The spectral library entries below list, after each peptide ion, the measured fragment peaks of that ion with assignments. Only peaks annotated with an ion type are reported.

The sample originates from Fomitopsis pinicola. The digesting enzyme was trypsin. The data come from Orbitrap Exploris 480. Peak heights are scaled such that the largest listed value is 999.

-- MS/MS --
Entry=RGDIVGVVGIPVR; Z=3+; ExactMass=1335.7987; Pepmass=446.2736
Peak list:
mass: 175.12 y: 302 id: y_1
mass: 329.16 y: 256 id: b_3
mass: 354.22 y: 277 id: y_3-NH3
mass: 371.24 y: 595 id: y_3
mass: 442.24 y: 224 id: b_4
mass: 484.33 y: 108 id: y_4
mass: 541.35 y: 999 id: y_5
mass: 598.33 y: 825 id: b_6
mass: 640.42 y: 332 id: y_6
mass: 669.40 y: 435 id: a_7
mass: 697.40 y: 498 id: b_7
mass: 796.50 y: 158 id: y_8
mass: 853.49 y: 159 id: b_9
How sure: 0.99